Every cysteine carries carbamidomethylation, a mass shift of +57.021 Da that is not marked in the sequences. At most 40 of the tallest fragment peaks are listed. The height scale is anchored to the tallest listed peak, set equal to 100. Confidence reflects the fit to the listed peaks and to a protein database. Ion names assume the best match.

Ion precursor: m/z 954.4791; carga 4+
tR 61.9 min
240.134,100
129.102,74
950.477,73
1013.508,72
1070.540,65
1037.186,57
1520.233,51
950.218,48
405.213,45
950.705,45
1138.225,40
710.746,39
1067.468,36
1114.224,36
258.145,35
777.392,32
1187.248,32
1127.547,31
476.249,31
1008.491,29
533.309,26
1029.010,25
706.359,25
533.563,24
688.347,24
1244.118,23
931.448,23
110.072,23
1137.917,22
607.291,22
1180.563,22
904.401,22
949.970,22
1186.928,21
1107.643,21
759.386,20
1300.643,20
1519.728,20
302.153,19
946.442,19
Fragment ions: b2-H2O = 240.134, y1-H2O = 129.102, b18-NH3++ = 950.477, y28+++ = 1013.508, y9 = 1070.540, y29+++ = 1037.186, y28++ isotope = 1520.233, prec-NH3++++ = 950.218, b3 = 405.213, b2 = 258.145, b7 = 777.392, y10 = 1127.547, b4 = 476.249, y19++ = 1029.010, b6 = 706.359, b6-H2O = 688.347, H immonium = 110.072, b5 = 607.291, y17++ = 949.970, b7-H2O = 759.386, y28++ = 1519.728, internal AMV = 302.153
Possible sequences:
- EKFAMVAPDVQIEDGKGTILISSEEGETEANNHKK [90%]
Mods: none
Chemical formula: C163H264N44O59S
Calculated mass: 3813.8731 Da
Protein match: SUMO-activating enzyme subunit 2 (UBA2, Q9UBT2)
Position in protein: 471-505

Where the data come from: Species sampled: Homo sapiens. Sample conditions: extract: whole proteome; method: triplex SILAC (light/medium/heavy), basic reversed-phase fractionation, Q Exactive; silac mix: light DMSO, medium lenalidomide 1 uM, heavy lenalidomide 10 uM; fraction: 01. The digestion used trypsin. Frag. method: HCD.